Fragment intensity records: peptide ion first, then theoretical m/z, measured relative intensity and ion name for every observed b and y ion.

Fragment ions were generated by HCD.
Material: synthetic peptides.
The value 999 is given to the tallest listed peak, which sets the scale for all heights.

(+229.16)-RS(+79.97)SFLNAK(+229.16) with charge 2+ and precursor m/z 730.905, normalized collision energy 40
376.276/959 y1;
386.271/999 b1;
447.313/749 y2;
561.356/420 y3;
674.440/260 y4;
821.508/190 y5;
908.540/390 y6

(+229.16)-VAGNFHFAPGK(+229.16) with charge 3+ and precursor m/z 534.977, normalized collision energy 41
265.679/60 y3 2+;
329.239/120 b1;
376.276/210 y1;
400.276/90 b2;
428.237/130 b6 2+;
433.297/200 y2;
457.297/120 b3;
501.772/20 b7 2+;
530.350/869 y3;
571.340/999 b4;
601.387/310 y4;
718.409/909 b5;
748.456/90 y5;
855.467/40 b6

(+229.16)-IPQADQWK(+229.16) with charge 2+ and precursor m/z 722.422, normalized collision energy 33
343.254/999 b1;
376.276/150 y1;
440.307/10 b2;
502.772/10 y6 2+;
551.298/280 y7 2+;
562.355/110 y2;
568.366/30 b3;
639.403/20 b4;
690.414/250 y3;
754.430/120 b5;
805.441/60 y4;
876.478/90 y5;
882.488/30 b6;
1004.536/20 y6;
1068.568/10 b7;
1101.589/629 y7

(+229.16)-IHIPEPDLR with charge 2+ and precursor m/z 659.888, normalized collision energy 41
175.119/260 y1;
288.203/999 y2;
343.254/370 b1;
480.313/569 b2;
500.283/160 y4;
593.397/230 b3;
726.378/210 y6;
819.493/20 b5;
839.462/20 y7;
976.521/100 y8

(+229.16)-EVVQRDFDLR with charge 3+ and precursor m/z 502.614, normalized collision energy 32
175.119/70 y1;
288.203/500 y2;
359.213/20 b1;
421.258/20 b5 2+;
458.281/70 b2;
478.772/60 b6 2+;
550.298/30 y4;
557.350/70 b3;
574.315/40 y9 2+;
609.819/999 b8 2+;
665.325/30 y5;
666.361/40 b9 2+;
685.408/20 b4

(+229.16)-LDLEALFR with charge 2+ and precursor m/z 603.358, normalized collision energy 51
175.119/689 y1;
322.187/100 y2;
343.254/180 b1;
435.271/40 y3;
458.281/999 b2;
506.309/160 y4;
571.365/370 b3;
635.351/20 y5;
700.408/669 b4;
748.435/120 y6;
771.445/120 b5;
863.462/20 y7

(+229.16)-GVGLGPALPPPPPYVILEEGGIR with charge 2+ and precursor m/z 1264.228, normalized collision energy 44
175.119/170 y1;
287.192/430 b1;
288.203/30 y2;
345.224/30 y3;
386.260/420 b2;
402.246/310 y4;
443.282/889 b3;
531.289/220 y5;
556.366/609 b4;
613.387/999 b5;
623.346/60 y11 2+;
660.331/80 y6;
671.872/100 y12 2+;
710.440/200 b6;
720.398/40 y13 2+;
773.415/110 y7;
781.477/739 b7;
886.499/110 y8;
894.561/240 b8;
909.512/60 y17 2+;
985.568/80 y9;
1148.631/60 y10;
1245.684/160 y11;
1342.737/230 y12;
1439.789/300 y13;
1536.842/230 y14;
1633.895/320 y15;
1746.979/20 y16

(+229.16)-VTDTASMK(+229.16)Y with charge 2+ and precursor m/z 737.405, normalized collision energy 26
329.239/430 b1;
430.286/130 b2;
539.339/130 y2;
545.313/839 b3;
646.361/200 b4;
646.868/689 b8 2+;
670.380/100 y3;
717.398/180 b5;
757.412/230 y4;
804.430/110 b6;
828.449/190 y5;
929.496/999 y6;
935.471/110 b7;
1044.523/190 y7;
1145.571/789 y8

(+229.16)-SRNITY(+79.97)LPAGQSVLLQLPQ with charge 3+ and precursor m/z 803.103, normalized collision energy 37
147.076/180 y1;
244.129/999 y2;
357.213/80 y3;
401.243/20 b5 2+;
473.303/20 b2;
522.758/80 b6 2+;
579.299/220 b7 2+;
598.356/10 y5;
627.826/50 b8 2+;
663.344/230 b9 2+;
691.855/110 b10 2+;
755.884/220 b11 2+;
799.401/220 b12 2+;
801.478/10 b5;
848.935/120 b13 2+;
905.477/210 b14 2+;
962.019/60 b15 2+;
1026.048/40 b16 2+;
1044.508/30 b6;
1157.592/120 b7;
1325.682/20 b9;
1382.703/20 b10

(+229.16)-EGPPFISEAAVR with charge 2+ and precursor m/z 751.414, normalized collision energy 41
175.119/949 y1;
274.187/100 y2;
345.224/110 y3;
359.213/879 b1;
416.234/639 b2;
495.274/20 y9 2+;
513.287/380 b3;
543.801/60 y10 2+;
545.304/90 y5;
610.340/30 b4;
632.336/170 y6;
745.420/160 y7;
757.408/999 b5;
870.492/240 b6;
892.489/110 y8;
957.524/120 b7;
989.541/330 y9;
1086.567/400 b8;
1143.616/619 y11;
1157.604/100 b9;
1228.641/60 b10

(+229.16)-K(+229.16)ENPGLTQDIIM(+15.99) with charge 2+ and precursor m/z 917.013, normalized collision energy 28
166.053/80 y1;
279.137/180 y2;
392.221/20 y3;
507.248/20 y4;
549.340/50 b6 2+;
587.428/20 b1;
599.863/40 b7 2+;
635.307/10 y5;
663.893/70 b8 2+;
716.471/40 b2;
721.406/999 b9 2+;
736.355/10 y6;
777.948/699 b10 2+;
830.514/100 b3;
834.490/460 b11 2+;
984.588/10 b5;
1003.513/30 y9;
1097.672/40 b6;
1198.720/20 b7;
1326.778/20 b8;
1441.805/30 b9;
1554.889/20 b10

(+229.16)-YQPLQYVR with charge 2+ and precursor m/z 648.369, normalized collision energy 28
175.119/689 y1;
274.187/50 y2;
393.234/529 b1;
437.251/70 y3;
521.292/999 b2;
565.309/70 y4;
618.345/80 b3;
678.393/40 y5;
731.429/330 b4;
775.446/719 y6;
859.488/619 b5;
903.505/370 y7;
1022.551/340 b6;
1121.619/180 b7

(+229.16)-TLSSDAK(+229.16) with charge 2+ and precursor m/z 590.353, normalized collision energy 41
331.218/490 b1;
376.276/320 y1;
444.302/330 b2;
447.313/999 y2;
531.334/210 b3;
562.340/50 y3;
649.372/230 y4;
733.393/699 b5;
736.404/290 y5;
804.430/70 b6;
849.488/260 y6